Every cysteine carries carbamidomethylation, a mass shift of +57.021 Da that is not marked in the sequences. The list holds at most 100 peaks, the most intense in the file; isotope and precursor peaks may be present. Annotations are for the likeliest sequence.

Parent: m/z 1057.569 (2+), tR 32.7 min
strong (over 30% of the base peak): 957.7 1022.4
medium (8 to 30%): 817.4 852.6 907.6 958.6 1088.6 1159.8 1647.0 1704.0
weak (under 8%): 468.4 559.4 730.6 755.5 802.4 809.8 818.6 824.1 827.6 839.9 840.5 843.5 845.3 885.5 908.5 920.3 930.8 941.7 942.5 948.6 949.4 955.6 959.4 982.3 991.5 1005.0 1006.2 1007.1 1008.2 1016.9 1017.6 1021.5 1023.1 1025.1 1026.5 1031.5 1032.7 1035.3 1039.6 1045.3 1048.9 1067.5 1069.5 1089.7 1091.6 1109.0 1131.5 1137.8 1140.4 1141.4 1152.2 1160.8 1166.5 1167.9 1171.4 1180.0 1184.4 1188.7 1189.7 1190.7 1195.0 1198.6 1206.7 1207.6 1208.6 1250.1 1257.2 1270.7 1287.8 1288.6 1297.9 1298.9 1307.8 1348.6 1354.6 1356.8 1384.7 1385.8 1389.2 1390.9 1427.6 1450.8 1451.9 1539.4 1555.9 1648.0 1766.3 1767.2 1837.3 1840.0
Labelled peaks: 559.4 y5, 730.6 y7 +GN, 817.4 y8 +S, 1031.5 y10 +TL, 1088.6 y11 +G, 1159.8 y12 +A, 1287.8 y13 +Q, 1450.8 y14 +Y, 1647.0 y16 +PV, 824.1 y16 2+, 1704.0 y17 +G, 852.6 y17 2+, 957.7 y19 2+ +PL, 827.6 b8, 955.6 b9 +Q, 1026.5 b10 +A, 1297.9 b13 +GTL, 1384.7 b14 +S, 1555.9 b16 +GN, 1270.7 y13-NH3, 818.6 y8 M+1, 1032.7 y10 M+1, 1089.7 y11 M+1, 1160.8 y12 M+1, 1288.6 y13 M+1, 1385.8 b14 M+1, 1451.9 y14 M+1, 1648.0 y16 M+1
Call: LSPLGPVYQAGTLSGNPIAMK 99%
Mods: none; Elemental formula: C95H156N24O28S; Calculated monoisotopic mass: 2113.1242 Da; Bond coverage: 11 of 20; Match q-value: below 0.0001; Observed mass: 2113.123 Da; Order not shown by the fragments: L1-S2, P3-L4, P6-V7, T12-L13, G15-N16, P17-K21

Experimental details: The sample originates from Eubacterium limosum. The study asks which enzymes let the human gut acetogen Eubacterium limosum demethylate proline betaine to N-methyl proline. Cells grown on defined medium with proline betaine were profiled by proteomics, and the proteomes were compared with lactate-grown cells to find the proline betaine:tetrahydrofolate methyltransferase system. Anaerobic cultures harvested at OD600 0.45; cryogrinding, RIPA and urea/thiourea lysis, TCA precipitation, trypsin digestion; 2D LC (high-pH C18, 8 fractions, then low-pH C18) on Orbitrap Fusion with CID/ETD ion-trap MS2. Conditions of this sample: strain: ATCC 8486; material: cells; medium: defined medium with 50 mM proline betaine; treatment: growth substrate proline betaine. Digestion enzyme: trypsin. Data acquired on Orbitrap Fusion. MS2 resolution: low (0.5 m/z tolerance).